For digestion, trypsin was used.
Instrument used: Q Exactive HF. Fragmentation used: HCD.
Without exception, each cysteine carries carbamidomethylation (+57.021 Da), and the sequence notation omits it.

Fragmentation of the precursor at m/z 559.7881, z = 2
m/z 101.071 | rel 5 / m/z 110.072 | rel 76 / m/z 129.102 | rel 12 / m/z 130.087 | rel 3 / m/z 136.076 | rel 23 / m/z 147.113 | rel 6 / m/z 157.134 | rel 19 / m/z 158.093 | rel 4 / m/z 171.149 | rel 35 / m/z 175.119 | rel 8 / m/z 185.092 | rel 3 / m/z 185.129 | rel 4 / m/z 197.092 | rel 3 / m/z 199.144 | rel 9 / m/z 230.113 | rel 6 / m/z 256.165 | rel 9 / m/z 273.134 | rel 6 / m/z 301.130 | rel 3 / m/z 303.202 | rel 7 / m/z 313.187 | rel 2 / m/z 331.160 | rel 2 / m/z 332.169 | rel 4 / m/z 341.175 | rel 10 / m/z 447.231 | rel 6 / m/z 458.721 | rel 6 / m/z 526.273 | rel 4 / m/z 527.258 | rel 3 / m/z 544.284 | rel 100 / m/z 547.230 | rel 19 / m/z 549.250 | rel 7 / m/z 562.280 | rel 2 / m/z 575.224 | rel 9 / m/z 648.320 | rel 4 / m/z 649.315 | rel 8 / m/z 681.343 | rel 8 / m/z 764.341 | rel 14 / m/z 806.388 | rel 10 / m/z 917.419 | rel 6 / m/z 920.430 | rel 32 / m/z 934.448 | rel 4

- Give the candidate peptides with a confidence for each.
  VVGVDSSGDGVK [99%]

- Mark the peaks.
  147.113 y1
303.202 y3
562.280 y6
649.315 y7
764.341 y8
920.430 y10
199.144 b2
256.165 b3
129.102 y1-H2O
130.087 y1-NH3
273.134 y6-NH3++
171.149 a2

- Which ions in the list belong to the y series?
  y1, y3, y6, y7, y8 and y10.

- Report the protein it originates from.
  Dihydrolipoyl dehydrogenase 2, mitochondrial (LPD2, Q9M5K2, Arabidopsis thaliana), residues 278 to 289 (not unique: other genes encoding it, 1).